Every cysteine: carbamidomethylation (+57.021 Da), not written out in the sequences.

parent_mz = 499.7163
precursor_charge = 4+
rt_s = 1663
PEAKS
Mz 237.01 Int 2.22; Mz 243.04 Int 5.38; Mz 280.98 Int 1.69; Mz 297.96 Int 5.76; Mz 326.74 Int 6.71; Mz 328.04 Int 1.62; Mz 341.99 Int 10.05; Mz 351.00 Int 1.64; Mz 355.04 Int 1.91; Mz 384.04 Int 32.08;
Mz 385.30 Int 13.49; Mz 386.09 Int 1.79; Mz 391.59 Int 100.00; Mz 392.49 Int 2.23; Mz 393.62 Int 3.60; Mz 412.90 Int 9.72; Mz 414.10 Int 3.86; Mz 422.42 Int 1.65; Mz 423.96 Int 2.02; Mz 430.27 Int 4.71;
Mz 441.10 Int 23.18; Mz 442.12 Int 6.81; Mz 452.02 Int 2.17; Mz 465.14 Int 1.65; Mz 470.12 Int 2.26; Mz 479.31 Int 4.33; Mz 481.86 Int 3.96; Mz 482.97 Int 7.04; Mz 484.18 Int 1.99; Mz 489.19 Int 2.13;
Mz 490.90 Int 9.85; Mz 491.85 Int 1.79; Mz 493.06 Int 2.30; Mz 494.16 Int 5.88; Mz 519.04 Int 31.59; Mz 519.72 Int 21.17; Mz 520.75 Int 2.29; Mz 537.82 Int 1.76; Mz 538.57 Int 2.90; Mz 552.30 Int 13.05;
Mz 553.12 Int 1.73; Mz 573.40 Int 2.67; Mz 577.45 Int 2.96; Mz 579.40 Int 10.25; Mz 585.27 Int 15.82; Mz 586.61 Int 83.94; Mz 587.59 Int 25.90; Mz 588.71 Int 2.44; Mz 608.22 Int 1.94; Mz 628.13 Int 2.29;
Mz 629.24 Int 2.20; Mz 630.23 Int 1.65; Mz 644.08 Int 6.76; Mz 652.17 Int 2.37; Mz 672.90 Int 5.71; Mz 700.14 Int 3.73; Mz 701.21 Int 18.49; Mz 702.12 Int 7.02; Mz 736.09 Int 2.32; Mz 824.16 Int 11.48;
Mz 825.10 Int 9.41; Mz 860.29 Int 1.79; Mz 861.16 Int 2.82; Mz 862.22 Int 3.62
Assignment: LEVVGPGGDPEGGHGDDDHH (90%)
Modifications: none | Chemical formula: C82H118N26O33 | Share of listed intensity explained: 58% | Cleavages seen: 7 of 19 | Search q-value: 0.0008 | Precursor neutral mass: 1994.836 Da
Fragment matches:
b2 243.04
b3 341.99
y11 3+ 391.59
b4 441.10
b4 13C 442.12
y16 3+ 519.04
y17 3+ 552.30
y18-H2O 3+ 579.40
y18 3+ 585.27
y11 2+ 586.61
y12 2+ 644.08
b7 652.17
y14 2+ 701.21
b9 824.16

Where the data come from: Untargeted LC-MS runs of samples labelled Opuntia (prickly pear cactus), in two groups coded E and EndoR that were acquired on different occasions. The proteins underwent trypsin digestion. Fragmentation used: CID. Fragments were measured at unit resolution, so match them within 0.5 m/z.